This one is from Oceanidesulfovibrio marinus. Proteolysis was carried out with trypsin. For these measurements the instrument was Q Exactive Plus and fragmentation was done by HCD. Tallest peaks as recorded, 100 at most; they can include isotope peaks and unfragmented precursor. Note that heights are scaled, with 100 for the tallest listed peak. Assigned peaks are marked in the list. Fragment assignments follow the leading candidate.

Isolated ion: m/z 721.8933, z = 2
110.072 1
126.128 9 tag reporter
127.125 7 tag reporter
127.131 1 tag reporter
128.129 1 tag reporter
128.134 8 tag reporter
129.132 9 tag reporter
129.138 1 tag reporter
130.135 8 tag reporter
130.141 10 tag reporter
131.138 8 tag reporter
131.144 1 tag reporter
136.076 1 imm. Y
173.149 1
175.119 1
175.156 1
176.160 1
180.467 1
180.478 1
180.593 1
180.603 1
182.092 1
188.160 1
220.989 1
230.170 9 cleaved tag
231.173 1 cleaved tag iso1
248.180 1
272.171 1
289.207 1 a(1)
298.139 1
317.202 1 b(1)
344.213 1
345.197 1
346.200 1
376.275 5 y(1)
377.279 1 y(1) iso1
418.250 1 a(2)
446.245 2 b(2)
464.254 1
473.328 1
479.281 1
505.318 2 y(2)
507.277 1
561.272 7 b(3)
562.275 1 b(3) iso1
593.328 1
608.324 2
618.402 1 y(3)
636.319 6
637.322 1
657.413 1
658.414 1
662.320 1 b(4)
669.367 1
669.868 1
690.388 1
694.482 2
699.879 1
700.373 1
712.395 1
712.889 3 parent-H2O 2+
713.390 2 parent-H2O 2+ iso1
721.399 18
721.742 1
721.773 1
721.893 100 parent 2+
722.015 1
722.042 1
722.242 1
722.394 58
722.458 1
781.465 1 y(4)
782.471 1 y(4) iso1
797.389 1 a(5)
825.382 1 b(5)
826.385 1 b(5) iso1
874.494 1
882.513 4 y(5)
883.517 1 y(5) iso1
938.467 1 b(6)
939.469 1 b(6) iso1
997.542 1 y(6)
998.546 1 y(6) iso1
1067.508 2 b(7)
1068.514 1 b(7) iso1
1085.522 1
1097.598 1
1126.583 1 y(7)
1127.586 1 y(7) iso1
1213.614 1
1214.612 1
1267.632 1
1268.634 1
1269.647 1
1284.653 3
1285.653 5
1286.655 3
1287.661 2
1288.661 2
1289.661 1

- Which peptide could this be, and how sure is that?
  (+229.16)-SEDTYLEK(+229.16)
Probability: 99%